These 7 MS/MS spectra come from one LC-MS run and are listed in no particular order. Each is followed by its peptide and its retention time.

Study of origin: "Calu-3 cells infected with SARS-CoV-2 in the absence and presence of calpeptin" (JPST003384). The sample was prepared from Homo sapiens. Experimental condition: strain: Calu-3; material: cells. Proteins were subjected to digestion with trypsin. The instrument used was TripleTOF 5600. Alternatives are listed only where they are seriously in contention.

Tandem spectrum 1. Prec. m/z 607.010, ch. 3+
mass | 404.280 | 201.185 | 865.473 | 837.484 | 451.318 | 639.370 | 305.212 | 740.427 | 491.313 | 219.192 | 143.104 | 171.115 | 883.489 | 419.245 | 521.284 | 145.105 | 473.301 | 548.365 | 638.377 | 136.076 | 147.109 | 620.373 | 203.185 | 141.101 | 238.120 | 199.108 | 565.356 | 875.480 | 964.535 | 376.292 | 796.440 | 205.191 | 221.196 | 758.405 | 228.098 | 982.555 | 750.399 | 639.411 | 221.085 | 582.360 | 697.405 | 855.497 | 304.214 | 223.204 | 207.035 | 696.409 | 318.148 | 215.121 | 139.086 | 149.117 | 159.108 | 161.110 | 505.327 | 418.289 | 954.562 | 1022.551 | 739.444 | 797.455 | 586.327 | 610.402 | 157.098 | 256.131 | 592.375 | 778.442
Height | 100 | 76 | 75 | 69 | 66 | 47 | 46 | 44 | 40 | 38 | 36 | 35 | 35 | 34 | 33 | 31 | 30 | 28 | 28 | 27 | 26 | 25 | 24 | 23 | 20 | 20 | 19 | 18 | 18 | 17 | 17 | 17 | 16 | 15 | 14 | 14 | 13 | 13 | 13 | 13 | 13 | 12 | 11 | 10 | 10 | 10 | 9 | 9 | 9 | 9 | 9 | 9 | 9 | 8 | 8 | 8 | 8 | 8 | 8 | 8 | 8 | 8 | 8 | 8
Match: [+304.2054]-VSFTGSVPTGMK[+304.2054]
Match probability: 99%
Labelled peaks:
| m/z | ion |
|---|---|
| 404.28 | b1 |
| 865.47 | b6-H2O |
| 837.48 | y5 |
| 451.32 | y1 |
| 639.37 | y3 |
| 305.21 | tag ion |
| 740.43 | y4 |
| 491.31 | b2 |
| 171.12 | int. PT-CO |
| 883.49 | b6 |
| 419.25 | y5²⁺ |
| 473.30 | b2-H2O |
| 638.38 | b3 |
| 620.37 | b3-H2O |
| 238.12 | int. PTG-H2O |
| 199.11 | int. PT |
| 964.54 | b7-H2O |
| 376.29 | a1 |
| 796.44 | b5 |
| 982.56 | b7 |
| 582.36 | y2 |
| 954.56 | a7 |
| 256.13 | int. PTG |
| 778.44 | b5-H2O |
RT (min): 42.2

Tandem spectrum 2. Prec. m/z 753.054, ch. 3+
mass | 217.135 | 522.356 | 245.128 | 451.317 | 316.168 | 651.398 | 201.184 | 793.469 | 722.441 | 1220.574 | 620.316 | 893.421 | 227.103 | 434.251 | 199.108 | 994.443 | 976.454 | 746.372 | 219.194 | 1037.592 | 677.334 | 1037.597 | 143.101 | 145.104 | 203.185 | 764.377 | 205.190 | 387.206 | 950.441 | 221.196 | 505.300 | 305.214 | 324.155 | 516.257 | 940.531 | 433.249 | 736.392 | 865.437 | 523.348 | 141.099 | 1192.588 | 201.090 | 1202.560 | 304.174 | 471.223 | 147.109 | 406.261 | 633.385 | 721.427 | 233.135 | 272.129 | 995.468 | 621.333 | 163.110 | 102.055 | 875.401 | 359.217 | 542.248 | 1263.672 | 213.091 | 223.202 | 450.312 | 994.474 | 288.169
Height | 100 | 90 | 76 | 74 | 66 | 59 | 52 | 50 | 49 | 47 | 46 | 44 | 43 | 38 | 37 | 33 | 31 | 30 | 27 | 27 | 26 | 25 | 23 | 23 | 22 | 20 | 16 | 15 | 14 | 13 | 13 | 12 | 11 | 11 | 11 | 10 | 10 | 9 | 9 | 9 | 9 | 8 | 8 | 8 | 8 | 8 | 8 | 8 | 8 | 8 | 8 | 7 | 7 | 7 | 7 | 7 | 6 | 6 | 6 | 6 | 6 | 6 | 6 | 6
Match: [+304.2054]-EADGSETPEPFAAEAK[+304.2054]
Match probability: 99%
Labelled peaks:
| m/z | ion |
|---|---|
| 217.14 | int. PF-CO |
| 522.36 | y2 |
| 245.13 | int. PF |
| 451.32 | y1 |
| 316.17 | int. PFA |
| 651.40 | y3 |
| 793.47 | y5 |
| 722.44 | y4 |
| 1220.57 | b9 |
| 620.32 | b3 |
| 893.42 | b6 |
| 227.10 | int. PE |
| 434.25 | b1 |
| 199.11 | int. TP |
| 976.45 | b7-H2O |
| 746.37 | b5-H2O |
| 1037.59 | y7 |
| 677.33 | b4 |
| 764.38 | b5 |
| 387.21 | int. PFAA |
| 505.30 | b2 |
| 305.21 | tag ion |
| 324.16 | int. PEP |
| 940.53 | y6 |
| 1202.56 | b9-H2O |
| 471.22 | int. PEPF |
| 406.26 | a1 |
| 633.39 | y3-H2O |
| 102.06 | imm E |
| 875.40 | b6-H2O |
| 1263.67 | y9 |
| 994.47 | b7 |
RT (min): 37.8

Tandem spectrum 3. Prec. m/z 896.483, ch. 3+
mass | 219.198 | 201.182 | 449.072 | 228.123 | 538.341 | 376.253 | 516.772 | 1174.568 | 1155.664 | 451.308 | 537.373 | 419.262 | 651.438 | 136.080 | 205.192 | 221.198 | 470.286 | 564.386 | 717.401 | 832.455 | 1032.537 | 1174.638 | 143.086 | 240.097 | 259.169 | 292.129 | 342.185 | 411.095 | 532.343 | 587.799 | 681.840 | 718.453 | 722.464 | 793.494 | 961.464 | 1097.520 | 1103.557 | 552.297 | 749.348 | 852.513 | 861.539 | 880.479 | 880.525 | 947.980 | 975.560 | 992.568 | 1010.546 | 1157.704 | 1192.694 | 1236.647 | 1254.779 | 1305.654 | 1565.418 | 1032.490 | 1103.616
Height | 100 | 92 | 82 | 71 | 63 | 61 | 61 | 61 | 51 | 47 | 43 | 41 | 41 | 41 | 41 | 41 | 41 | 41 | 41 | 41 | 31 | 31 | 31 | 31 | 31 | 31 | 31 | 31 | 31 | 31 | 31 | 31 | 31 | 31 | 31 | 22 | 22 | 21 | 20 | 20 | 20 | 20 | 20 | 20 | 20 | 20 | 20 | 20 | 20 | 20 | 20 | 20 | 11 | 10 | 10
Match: [+304.2054]-NINADEAAAMGAVYQAAALSK[+304.2054]
Match probability: 99%
Labelled peaks:
| m/z | ion |
|---|---|
| 538.34 | y2 |
| 1155.66 | y8 |
| 419.26 | b1 |
| 651.44 | y3 |
| 832.46 | b5 |
| 1032.54 | b7 |
| 532.34 | b2 |
| 722.46 | y4 |
| 793.49 | y5 |
| 1103.56 | b8 |
| 975.56 | y7-NH3 |
| 1305.65 | b10 |
RT (min): 57.5

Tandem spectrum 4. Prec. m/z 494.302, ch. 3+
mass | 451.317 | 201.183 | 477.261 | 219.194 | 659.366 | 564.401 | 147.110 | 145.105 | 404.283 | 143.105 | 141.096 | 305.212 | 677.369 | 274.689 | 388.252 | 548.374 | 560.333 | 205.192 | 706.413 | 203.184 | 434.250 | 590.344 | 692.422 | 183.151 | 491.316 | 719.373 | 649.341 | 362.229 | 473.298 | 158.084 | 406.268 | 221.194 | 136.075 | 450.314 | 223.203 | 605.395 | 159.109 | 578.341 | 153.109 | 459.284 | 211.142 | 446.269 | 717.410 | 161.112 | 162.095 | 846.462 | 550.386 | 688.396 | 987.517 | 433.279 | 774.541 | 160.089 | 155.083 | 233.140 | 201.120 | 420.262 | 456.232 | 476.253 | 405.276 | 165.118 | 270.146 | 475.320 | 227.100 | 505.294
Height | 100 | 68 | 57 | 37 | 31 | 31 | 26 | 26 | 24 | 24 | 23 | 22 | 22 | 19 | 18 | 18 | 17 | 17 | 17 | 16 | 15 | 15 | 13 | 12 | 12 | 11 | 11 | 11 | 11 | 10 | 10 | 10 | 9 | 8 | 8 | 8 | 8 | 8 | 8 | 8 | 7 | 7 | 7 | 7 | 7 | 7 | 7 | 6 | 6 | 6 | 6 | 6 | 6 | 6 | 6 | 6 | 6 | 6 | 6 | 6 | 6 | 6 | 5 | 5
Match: [+304.2054]-VSPEEAIK[+304.2054]
Match probability: 99%
Labelled peaks:
| m/z | ion |
|---|---|
| 451.32 | y1 |
| 564.40 | y2 |
| 404.28 | b1 |
| 305.21 | tag ion |
| 491.32 | b2 |
| 473.30 | b2-H2O |
| 717.41 | b4 |
| 846.46 | b5 |
RT (min): 34.4

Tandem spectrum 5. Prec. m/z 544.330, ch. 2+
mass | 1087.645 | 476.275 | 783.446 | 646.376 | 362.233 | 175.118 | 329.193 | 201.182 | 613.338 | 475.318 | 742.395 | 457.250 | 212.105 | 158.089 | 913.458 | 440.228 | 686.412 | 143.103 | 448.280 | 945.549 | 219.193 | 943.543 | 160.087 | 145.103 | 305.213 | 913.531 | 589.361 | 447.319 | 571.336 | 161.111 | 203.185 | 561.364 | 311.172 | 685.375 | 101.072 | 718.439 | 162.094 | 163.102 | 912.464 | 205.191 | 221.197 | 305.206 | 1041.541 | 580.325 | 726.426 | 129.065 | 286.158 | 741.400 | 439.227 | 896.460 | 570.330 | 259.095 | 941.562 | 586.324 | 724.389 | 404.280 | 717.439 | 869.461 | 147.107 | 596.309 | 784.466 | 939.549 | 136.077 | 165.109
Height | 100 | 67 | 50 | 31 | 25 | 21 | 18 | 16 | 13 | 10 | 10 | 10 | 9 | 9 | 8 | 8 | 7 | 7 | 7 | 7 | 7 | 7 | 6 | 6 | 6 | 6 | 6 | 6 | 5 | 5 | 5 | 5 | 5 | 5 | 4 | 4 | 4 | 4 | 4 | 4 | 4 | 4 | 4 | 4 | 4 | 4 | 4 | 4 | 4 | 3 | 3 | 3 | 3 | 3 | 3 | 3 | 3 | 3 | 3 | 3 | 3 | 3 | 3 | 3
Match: [+304.2054]-GLPNVQR
Match probability: 85%
Labelled peaks:
| m/z | ion |
|---|---|
| 1087.65 | prec |
| 362.23 | b1 |
| 175.12 | y1 |
| 613.34 | y5 |
| 475.32 | b2 |
| 158.09 | y1-NH3 |
| 686.41 | b4 |
| 305.21 | tag ion |
| 913.53 | b6 |
| 447.32 | a2 |
| 101.07 | imm Q |
| 726.43 | y6 |
| 596.31 | y5-NH3 |
RT (min): 29.9

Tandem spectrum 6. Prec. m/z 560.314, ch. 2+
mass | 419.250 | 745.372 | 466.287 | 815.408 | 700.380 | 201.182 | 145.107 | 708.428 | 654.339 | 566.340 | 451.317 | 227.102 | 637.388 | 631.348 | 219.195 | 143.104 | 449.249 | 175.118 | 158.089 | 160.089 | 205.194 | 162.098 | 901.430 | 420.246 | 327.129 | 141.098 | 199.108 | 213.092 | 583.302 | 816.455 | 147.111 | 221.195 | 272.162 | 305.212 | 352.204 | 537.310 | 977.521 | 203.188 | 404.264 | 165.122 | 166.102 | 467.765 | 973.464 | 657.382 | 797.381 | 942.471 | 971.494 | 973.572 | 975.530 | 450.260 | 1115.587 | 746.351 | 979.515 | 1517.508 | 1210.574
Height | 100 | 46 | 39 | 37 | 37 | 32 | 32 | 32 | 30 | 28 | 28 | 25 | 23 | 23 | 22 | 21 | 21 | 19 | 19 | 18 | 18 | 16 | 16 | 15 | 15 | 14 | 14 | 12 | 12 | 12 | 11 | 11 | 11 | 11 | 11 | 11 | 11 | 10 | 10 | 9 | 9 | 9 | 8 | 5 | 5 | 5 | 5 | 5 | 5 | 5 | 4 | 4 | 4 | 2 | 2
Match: [+304.2054]-DYAPPPR
Match probability: 90%
Labelled peaks:
| m/z | ion |
|---|---|
| 700.38 | y6 |
| 654.34 | b3 |
| 449.25 | y4-NH3 |
| 175.12 | y1 |
| 420.25 | b1 |
| 583.30 | b2 |
| 305.21 | tag ion |
| 352.20 | y3-NH3 |
| 537.31 | y5 |
RT (min): 26.0

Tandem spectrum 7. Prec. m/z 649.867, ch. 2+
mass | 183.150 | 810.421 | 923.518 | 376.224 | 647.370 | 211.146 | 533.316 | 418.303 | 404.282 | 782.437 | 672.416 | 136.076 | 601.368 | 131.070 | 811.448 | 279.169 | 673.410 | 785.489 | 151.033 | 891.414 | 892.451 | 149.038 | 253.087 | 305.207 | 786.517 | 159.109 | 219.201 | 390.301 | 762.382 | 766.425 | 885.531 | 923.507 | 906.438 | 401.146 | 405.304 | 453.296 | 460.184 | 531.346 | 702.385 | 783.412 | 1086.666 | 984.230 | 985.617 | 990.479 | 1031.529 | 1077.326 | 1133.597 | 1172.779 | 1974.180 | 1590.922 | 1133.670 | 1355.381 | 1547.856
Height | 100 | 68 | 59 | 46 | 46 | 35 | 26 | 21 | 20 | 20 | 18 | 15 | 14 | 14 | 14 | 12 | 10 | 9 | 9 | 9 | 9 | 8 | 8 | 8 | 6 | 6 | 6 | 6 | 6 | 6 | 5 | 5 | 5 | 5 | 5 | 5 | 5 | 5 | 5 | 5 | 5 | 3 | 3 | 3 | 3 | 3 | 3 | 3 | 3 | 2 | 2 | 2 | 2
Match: [+304.2054]-IDNYIPIF
Match probability: 99%
Labelled peaks:
| m/z | ion |
|---|---|
| 183.15 | int. IP-CO |
| 810.42 | b4 |
| 923.52 | b5 |
| 376.22 | y3 |
| 647.37 | b3 |
| 211.15 | int. IP |
| 533.32 | b2 |
| 418.30 | b1 |
| 782.44 | a4 |
| 136.08 | imm Y |
| 279.17 | y2 |
| 390.30 | a1 |
| 766.43 | y6 |
| 1133.67 | b7 |
RT (min): 63.5